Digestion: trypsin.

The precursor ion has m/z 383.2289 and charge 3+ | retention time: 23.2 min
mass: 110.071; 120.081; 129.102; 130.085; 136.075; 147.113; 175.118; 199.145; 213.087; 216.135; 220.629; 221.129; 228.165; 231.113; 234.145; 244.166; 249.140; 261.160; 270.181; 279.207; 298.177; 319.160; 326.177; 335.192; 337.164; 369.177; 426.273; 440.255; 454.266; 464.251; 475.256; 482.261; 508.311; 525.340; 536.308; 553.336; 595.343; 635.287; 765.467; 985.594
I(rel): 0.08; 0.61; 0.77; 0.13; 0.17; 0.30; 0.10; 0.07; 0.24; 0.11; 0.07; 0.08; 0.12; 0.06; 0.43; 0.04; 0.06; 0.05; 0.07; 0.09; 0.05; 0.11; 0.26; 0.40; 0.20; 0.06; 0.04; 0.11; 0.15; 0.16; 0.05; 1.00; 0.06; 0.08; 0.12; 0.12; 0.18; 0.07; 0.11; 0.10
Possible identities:
* VKPDILFTSK - 0.99
PTMs: none
Formula: C54H90N12O15
Calculated monoisotopic mass: 1146.6649 Da
Matched intensity: 72%
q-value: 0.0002
Neutral mass: 1146.665 Da
Cleavage: one end was not made by the enzyme
Explained peaks:
y4	482.261
y1-H2O	129.102
imm. F	120.081
y2	234.145
y3	335.192
y1	147.113
internal-PD	213.087
y5	595.343
y4-H2O	464.251
internal-KPDI	454.266
y1-NH3	130.085
b5	553.336
b5-NH3	536.308
y2-H2O	216.135
b4	440.255
a5	525.340
b4++	220.629
y5++	298.177
internal-LF	261.160